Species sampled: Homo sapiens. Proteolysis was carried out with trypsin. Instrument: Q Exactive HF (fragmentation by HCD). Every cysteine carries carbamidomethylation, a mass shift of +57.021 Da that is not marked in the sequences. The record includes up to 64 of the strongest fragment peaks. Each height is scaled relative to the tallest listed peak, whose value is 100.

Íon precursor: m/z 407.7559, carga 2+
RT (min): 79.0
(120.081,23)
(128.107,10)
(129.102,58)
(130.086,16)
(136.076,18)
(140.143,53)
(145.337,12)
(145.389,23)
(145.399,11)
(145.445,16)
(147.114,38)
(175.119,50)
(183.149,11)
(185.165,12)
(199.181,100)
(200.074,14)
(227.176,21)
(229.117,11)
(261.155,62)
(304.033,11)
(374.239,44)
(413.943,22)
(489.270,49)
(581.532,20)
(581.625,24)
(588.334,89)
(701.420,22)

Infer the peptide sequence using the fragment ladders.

The precursor ion at m/z 407.7559 carries charge 2+, so its neutral mass is 813.497 Da.

Series: y; read from: C-terminus; start: water plus a proton (19.018):
y1 147.114: +128.096 = K
y2 261.155: +114.041 = N
y3 374.239: +113.084 = L/I
y4 489.270: +115.031 = D
y5 588.334: +99.064 = V
y6 701.420: +113.086 = L/I
The last y ion falls 113.08 short of MH+, which corresponds to L/I

Spectrum assigned to LLVDINK (calc. 813.496 Da). The steps do not tell L from I, so the letters chosen there are not shown by the ladders.

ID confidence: high, 99%
Explained peaks: a2 = 199.181 | y5 = 588.334 | y2 = 261.155 | y1-H2O = 129.102 | y4 = 489.270 | y3 = 374.239 | y1 = 147.114 | y6 = 701.420 | b2 = 227.176 | y1-NH3 = 130.086 | int. DI = 229.117